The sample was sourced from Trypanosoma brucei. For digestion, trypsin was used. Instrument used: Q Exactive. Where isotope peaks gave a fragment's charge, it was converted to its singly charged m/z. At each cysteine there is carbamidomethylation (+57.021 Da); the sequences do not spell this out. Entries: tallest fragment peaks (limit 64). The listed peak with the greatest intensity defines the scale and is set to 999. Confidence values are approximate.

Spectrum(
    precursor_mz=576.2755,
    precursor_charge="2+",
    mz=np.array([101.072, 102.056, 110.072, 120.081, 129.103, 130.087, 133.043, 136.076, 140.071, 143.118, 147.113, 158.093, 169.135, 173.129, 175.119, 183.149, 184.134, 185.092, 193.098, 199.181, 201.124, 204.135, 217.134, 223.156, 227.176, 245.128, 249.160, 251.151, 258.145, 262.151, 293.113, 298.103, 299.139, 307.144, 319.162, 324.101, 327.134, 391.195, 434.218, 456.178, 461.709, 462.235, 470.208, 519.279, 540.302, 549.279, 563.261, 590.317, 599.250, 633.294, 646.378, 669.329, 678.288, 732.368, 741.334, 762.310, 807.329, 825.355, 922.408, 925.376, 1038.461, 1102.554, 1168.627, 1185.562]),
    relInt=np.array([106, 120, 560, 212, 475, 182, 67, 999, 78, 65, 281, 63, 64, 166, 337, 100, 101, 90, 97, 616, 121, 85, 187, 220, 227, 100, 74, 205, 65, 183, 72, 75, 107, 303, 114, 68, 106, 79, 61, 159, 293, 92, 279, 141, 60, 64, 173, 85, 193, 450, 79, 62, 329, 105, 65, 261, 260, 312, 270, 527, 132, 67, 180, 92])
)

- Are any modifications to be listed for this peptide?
  Modifications to report: none.

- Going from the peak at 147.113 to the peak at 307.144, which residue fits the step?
  The interval measures 160.031 and matches cysteine (C) with carbamidomethylation, residue mass 160.031.

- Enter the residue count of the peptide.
  The peptide is 8 residues long.

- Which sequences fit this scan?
  ILYYEYCK
Confidence: 99%

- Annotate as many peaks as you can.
  102.056 -> imm(E), 129.103 -> y1-H2O, 130.087 -> y1-NH3, 133.043 -> imm(C(cam)), 136.076 -> imm(Y), 147.113 -> y1, 199.181 -> a2, 227.176 -> b2, 307.144 -> y2, 456.178 -> int(YYE), 470.208 -> y3, 599.250 -> y4, 762.310 -> y5, 925.376 -> y6, 1038.461 -> y7

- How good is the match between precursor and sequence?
  The mass error is -0.4 ppm, as the calculated m/z is 576.2757.

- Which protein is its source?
  ubiquitinyl hydrolase 1 (Tb09.211.4910, Q38D19), residues 880 to 887.

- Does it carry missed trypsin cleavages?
  No site was missed.